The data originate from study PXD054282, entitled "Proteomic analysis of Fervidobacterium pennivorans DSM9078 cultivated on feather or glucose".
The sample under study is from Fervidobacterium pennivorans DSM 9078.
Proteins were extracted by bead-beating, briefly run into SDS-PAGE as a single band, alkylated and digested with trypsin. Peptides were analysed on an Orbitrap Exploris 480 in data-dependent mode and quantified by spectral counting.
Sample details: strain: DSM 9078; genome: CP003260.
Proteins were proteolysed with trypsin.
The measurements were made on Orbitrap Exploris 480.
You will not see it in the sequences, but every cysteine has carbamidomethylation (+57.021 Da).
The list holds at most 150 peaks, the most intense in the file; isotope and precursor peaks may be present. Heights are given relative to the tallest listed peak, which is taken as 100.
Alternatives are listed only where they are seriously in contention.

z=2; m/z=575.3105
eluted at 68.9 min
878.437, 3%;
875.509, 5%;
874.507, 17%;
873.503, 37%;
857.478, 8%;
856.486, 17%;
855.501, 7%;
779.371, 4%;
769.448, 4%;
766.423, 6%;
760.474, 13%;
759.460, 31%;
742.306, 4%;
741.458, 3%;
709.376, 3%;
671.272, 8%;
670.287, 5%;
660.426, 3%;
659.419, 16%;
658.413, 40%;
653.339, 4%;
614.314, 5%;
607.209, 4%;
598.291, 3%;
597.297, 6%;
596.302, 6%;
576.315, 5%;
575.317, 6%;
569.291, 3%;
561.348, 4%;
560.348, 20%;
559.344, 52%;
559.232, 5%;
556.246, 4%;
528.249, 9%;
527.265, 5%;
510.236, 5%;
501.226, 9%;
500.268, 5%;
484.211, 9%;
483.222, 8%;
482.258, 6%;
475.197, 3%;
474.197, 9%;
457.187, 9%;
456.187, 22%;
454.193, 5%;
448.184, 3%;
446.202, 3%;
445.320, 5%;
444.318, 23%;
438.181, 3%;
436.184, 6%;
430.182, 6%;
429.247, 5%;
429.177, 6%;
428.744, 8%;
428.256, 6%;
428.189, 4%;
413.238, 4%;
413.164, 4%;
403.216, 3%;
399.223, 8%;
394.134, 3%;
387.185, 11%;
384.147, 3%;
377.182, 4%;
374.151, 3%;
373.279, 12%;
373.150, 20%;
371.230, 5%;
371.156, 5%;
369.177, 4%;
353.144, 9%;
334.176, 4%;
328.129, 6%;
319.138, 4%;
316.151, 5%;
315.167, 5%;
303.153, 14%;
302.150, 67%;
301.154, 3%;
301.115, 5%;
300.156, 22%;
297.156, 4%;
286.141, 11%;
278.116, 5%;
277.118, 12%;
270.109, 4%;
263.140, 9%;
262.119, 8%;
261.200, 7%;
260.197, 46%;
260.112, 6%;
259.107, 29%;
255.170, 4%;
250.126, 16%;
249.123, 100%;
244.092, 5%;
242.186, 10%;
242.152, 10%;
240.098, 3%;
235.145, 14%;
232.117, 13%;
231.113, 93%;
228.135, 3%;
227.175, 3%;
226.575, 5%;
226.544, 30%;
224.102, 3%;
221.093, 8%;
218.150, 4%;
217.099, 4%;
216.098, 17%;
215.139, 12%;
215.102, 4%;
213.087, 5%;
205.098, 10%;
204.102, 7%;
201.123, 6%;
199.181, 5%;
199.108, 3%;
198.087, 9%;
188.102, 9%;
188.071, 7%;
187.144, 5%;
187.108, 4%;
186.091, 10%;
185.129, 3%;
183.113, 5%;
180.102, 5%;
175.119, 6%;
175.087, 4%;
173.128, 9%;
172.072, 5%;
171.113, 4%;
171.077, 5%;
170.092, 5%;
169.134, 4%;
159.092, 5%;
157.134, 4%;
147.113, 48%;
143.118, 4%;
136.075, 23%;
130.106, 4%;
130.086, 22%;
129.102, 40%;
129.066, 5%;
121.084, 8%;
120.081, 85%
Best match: EFNTVDAILK
Posterior probability: 0.99
Modified residues: none
Chemical formula: C52H84N12O17
Theoretical neutral mass: 1148.6077 Da
Explained intensity: 55%
Bonds covered: 8 of 9
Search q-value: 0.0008
Source protein: Isoaspartyl dipeptidase (Ferpe_1634, H9UDV0)
Species: Fervidobacterium pennivorans
Residues the ladder does not order: E1-F2
Labelled peaks: 249.123 [a2], 120.081 [Imm-F], 559.344 [y5], 147.113 [y1], 260.197 [y2], 658.413 [y6], 129.102 [y1-H2O], 873.503 [y8], 759.460 [y7], 259.107 [b2-H2O], 444.318 [y4], 130.086 [y1-NH3], 300.156 [int(DAI)], 560.348 [y5 M+1], 373.150 [b3-H2O], 874.507 [y8 M+1], 216.098 [int(NT)], 250.126 [a2 M+1], 659.419 [y6 M+1], 373.279 [y3], 277.118 [b2], 286.141 [int(VDA)], 387.185 [int(TVDA)], 242.186 [y2-H2O], 474.197 [b4-H2O], 188.102 [int(NT-CO)], 198.087 [int(NT-H2O)], 173.128 [int(TV-CO)], 399.223 [int(VDAI)], 262.119 [int(FN)], 428.744 [y8-NH3++], 121.084 [Imm-F M+1], 261.200 [y2 M+1], 201.123 [int(TV)], 260.112 [b2-H2O M+1], 875.509 [y8 M+2], 371.230 [y7-H2O++], 445.320 [y4 M+1], 429.247 [y8-NH3++ M+1], 316.151 [int(TVD)], 199.181 [int(IL-CO)], 315.167 [int(NTV)], 183.113 [int(TV-H2O)], 413.238 [int(DAIL)], 561.348 [y5 M+2], 187.108 [int(VD-CO)], 217.099 [int(NT) M+1], 157.134 [int(AI-CO)], 215.102 [int(VD)], 297.156 [int(NTV-H2O)], 130.106 [y1-H2O M+1], 374.151 [b3-H2O M+1], 185.129 [int(AI)], 660.426 [y6 M+2], 475.197 [b4-H2O M+1], 227.175 [int(IL)]